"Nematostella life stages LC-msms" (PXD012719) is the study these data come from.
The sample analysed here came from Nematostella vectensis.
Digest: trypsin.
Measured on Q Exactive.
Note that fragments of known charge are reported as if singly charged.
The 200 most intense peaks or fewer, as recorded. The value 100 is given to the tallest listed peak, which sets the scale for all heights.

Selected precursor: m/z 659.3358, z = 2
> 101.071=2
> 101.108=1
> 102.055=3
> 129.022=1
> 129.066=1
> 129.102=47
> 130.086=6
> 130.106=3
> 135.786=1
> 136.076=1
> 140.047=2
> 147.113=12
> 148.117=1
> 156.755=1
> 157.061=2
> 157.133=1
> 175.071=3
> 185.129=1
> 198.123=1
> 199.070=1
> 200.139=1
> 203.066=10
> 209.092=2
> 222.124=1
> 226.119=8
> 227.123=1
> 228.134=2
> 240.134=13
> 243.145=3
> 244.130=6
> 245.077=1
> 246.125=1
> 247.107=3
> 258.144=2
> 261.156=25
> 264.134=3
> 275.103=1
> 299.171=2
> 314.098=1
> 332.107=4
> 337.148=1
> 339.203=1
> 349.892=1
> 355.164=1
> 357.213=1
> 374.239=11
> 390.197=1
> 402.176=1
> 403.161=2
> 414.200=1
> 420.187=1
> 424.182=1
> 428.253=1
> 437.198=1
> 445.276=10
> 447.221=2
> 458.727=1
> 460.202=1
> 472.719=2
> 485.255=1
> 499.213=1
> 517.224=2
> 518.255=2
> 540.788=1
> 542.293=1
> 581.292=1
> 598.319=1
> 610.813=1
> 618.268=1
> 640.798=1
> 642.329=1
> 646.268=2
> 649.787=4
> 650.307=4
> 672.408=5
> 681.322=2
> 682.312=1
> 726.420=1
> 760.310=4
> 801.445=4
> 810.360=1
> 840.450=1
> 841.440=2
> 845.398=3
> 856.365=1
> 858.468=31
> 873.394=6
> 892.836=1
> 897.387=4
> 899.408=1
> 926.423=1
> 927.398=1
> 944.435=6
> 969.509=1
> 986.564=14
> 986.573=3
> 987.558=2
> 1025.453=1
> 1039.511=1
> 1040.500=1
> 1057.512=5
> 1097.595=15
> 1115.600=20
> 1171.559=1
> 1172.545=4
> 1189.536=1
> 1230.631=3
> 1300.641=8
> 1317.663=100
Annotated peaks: 147.11 y1 +K, 261.16 y2 +N, 374.24 y3 +L, 445.28 y4 +A, 672.41 y6 +NI, 801.45 y7 +E, 858.47 y8 +G, 986.56 y9 +K, 1115.60 y10 +E, 1230.63 y11 +D, 203.07 b2 +SD, 332.11 b3 +E, 460.20 b4 +K, 517.22 b5 +G, 646.27 b6 +E, 760.31 b7 +N, 873.39 b8 +I, 437.20 b8++, 944.44 b9 +A, 472.72 b9++, 1057.51 b10 +L, 1171.56 b11 +N, 129.10 y1-H2O, 130.09 y1-NH3, 243.15 y2-H2O, 244.13 y2-NH3, 357.21 y3-NH3, 428.25 y4-NH3, 840.45 y8-H2O, 841.44 y8-NH3, 1097.60 y10-H2O, 314.10 b3-H2O, 499.21 b5-H2O, 856.37 b8-NH3, 926.42 b9-H2O, 927.40 b9-NH3, 1039.51 b10-H2O, 175.07 a2, 845.40 a8, 1317.66 precursor, 157.13 internal IA-CO, 185.13 internal IA, 200.14 internal NI-CO, 228.13 internal NI, 240.13 internal EK-H2O, 245.08 internal DE, 258.14 internal EK, 299.17 internal NIA, 414.20 internal GENI, 101.11 K immonium, 102.06 E immonium, 130.11 y1-H2O iso1, 148.12 y1 iso1
Ranking:
1. SDEKGENIALNK [0.99]
Mods: none
Explained intensity: 83%
Cleavages seen: 11 of 11
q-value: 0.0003
From protein: Uncharacterized protein (NEMVEDRAFT_v1g241950, A7S0B2)
Observed mass: 1316.657 Da
Residues whose order the peaks leave open: none